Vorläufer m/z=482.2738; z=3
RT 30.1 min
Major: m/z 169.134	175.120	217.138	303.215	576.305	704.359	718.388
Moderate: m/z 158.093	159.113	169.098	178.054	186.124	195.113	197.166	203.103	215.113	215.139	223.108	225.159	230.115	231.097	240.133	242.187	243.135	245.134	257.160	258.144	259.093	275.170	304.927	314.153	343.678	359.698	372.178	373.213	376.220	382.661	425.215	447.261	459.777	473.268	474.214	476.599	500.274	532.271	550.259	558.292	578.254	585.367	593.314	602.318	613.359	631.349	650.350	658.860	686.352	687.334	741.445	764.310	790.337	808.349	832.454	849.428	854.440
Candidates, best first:
1. KLEELKQEATQK (confidence 0.99)
PTMs: none; Calculated mass: 1443.7933 Da; Precursor mass error: +4.3 ppm; Backbone bonds with an ion: 9 of 11; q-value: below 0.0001; Protein match: Saccharopine dehydrogenase NADP binding domain-containing protein (A0A8R2LX90); Residues: 44-55; Residues whose order the peaks leave open: Q11-K12
Fragment assignments: 225.159 = b2-NH3 | 242.187 = b2 | 257.160 = y2-H2O | 258.144 = y2-NH3 | 275.170 = y2 | 343.678 = y6-H2O++ | 372.178 = int. LEE | 376.220 = y3 | 447.261 = y4 | 473.268 = y8++ | 476.599 = precursor-NH3+++ | 500.274 = b4 | 558.292 = y5-H2O | 576.305 = y5 | 593.314 = y10-H2O++ | 602.318 = y10++ | 613.359 = b5 | 650.350 = y11-NH3++ | 658.860 = y11++ | 686.352 = y6-H2O | 687.334 = y6-NH3 | 704.359 = y6 | 741.445 = b6 | 832.454 = y7

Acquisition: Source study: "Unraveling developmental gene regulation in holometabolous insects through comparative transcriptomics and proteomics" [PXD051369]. Taxonomy: Bombyx mori. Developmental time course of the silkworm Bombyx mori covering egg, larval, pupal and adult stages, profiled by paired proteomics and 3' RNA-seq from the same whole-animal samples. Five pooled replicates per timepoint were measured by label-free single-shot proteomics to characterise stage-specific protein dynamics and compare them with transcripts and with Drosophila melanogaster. Experimental condition: material: whole animal; time: pupa, day 3 post-pupation; stage: pupa. The peptides come from proteins digested with trypsin. The fragmentation method was HCD, and the measurements were made on Orbitrap Exploris 480.